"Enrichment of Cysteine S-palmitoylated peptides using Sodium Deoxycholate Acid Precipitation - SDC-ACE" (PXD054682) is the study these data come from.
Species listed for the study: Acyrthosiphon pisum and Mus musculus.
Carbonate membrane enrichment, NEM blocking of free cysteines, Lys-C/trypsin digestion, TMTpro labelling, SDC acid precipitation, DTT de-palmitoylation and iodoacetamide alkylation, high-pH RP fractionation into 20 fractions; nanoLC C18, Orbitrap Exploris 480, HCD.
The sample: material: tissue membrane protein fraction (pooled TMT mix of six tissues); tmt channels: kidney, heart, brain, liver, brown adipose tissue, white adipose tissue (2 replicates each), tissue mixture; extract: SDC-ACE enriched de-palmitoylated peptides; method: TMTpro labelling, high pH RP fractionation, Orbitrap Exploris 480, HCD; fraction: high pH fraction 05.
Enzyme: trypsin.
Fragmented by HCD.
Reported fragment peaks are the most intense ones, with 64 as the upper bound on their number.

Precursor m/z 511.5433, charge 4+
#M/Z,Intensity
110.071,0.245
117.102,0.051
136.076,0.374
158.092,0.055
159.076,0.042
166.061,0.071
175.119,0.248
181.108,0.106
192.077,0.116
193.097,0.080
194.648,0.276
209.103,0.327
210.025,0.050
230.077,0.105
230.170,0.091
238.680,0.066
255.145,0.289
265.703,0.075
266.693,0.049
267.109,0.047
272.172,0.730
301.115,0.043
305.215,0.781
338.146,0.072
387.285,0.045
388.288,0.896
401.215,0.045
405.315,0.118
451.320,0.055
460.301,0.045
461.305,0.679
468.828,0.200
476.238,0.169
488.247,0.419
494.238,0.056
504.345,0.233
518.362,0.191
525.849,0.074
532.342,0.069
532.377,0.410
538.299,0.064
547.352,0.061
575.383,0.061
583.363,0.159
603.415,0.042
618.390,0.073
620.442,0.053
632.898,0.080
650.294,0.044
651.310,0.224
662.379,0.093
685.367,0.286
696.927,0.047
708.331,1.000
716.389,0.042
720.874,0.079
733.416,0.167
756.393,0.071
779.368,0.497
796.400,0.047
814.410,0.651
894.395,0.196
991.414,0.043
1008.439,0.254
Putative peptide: VK[+304.2071]AK[+304.2071]NDAGYSEPR [firm]
PTMs: a TMTpro tag on K2 and a TMTpro tag on K4
Molecular formula: C77[13C]14H149N21[15N]4O27
Theoretical neutral mass: 2042.1406 Da
Error: +1.7 ppm
Matched peaks:
imm Y	136.076
y1-NH3	158.092
y1	175.119
int ND	230.077
y2-NH3	255.145
b2 2+	266.693
y2	272.172
int NDA	301.115
tag ion	305.215
y3	401.215
y4	488.247
int K[+304.2071]A	504.345
b4 2+	518.362
b2	532.377
int K[+304.2071]N	547.352
b5 2+	575.383
b3	603.415
int AK[+304.2071]N	618.390
b6 2+	632.898
y5	651.310
int K[+304.2071]ND	662.379
b8 2+	696.927
y6	708.331
y10 2+	720.874
int AK[+304.2071]ND	733.416
y11 2+	756.393
y7	779.368
y8	894.395
y9-NH3	991.414
y9	1008.439